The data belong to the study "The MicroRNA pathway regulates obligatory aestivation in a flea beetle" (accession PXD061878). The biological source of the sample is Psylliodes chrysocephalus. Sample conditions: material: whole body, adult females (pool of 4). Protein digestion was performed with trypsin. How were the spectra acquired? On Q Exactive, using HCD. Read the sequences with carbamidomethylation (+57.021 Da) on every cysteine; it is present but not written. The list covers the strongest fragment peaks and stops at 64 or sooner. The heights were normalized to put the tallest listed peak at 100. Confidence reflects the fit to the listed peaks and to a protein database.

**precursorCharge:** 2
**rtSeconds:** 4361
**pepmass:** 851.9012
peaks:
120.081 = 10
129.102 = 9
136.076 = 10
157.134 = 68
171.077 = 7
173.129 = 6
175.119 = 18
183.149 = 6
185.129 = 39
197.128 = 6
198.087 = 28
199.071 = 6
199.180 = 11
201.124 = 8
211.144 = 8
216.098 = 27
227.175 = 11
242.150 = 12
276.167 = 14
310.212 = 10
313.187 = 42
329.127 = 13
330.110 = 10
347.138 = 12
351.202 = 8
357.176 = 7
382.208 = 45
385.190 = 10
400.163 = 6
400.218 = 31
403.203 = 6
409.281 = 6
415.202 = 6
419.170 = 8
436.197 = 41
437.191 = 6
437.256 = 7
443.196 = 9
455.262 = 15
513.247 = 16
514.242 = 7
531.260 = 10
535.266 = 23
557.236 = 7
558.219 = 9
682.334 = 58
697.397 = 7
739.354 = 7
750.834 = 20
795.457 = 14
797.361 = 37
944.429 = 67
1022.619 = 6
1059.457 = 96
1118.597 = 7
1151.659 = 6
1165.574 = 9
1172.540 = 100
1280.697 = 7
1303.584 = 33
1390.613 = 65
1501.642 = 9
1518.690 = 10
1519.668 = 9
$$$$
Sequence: AIQSMLDFDFVCTR
Reliability: very high, 99%
Competing matches: none in contention
Elemental formula: C74H115N19O23S2; Intensity explained: 76%; Cleavages seen: 12 of 13; From protein: ATP-citrate synthase (PSYICH_LOCUS3022, A0A9P0CK62); Measured neutral mass: 1701.788 Da
Ions assigned:
ion	m/z
F immonium	120.081
a2	157.134
y1	175.119
b2	185.129
internal QS-H2O	198.087
internal QS	216.098
internal IQ	242.150
y2	276.167
b3	313.187
internal QSM-H2O	329.127
internal QSM	347.138
b4-H2O	382.208
b4	400.218
y3-NH3	419.170
y3	436.197
b5-H2O	513.247
b5	531.260
y4	535.266
y5	682.334
y12-H2O^2+	750.834
y6	797.361
y7	944.429
y8	1059.457
y9	1172.540
y10	1303.584
y11	1390.613
y12-NH3	1501.642